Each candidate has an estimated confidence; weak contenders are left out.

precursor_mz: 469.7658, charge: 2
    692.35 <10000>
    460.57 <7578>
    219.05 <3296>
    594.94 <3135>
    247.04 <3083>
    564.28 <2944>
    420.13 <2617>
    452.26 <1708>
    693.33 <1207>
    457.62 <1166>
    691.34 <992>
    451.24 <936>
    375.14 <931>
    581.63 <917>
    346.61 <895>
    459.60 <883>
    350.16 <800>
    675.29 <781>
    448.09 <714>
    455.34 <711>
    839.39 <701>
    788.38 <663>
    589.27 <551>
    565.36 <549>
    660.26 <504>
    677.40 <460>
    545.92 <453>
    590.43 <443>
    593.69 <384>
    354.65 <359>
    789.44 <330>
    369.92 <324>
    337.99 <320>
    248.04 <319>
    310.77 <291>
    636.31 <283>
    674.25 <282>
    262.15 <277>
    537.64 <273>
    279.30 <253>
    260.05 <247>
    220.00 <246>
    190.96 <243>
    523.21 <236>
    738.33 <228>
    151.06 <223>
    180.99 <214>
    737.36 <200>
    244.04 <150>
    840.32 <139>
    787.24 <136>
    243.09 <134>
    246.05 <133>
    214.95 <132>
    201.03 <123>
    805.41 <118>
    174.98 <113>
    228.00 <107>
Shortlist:
- VFQDVAQK(+4.03) 0.99
Modifications: a SILAC label on K8 | Theoretical neutral mass: 937.5171 Da | Backbone bonds with an ion: 6 of 7 | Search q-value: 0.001 | Neutral mass: 937.517 Da
Peak annotations: y1 = 151.06, a2 = 219.05, b2 = 247.04, y2-17 = 262.15, y6^2+ = 346.61, y3 = 350.16, b3 = 375.14, y7^2+ = 420.13, parent-18^2+ = 460.57, y5 = 564.28, y5 isotope = 565.36, b5 = 589.27, b6 = 660.26, y6-18 = 674.25, y6-17 = 675.29, y6 = 692.35, y6 isotope = 693.33, b7 = 788.38, b7 isotope = 789.44, y7 = 839.39, y7 isotope = 840.32

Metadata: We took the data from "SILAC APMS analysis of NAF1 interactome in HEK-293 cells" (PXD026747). The sample originates from Homo sapiens. Sample conditions: strain: Flp-In T-REx 293; material: cells; time: 3 h induction. The proteins underwent trypsin digestion. Mass spectrometer: LTQ Orbitrap Elite. Expect fragment mass errors of up to 0.5 m/z.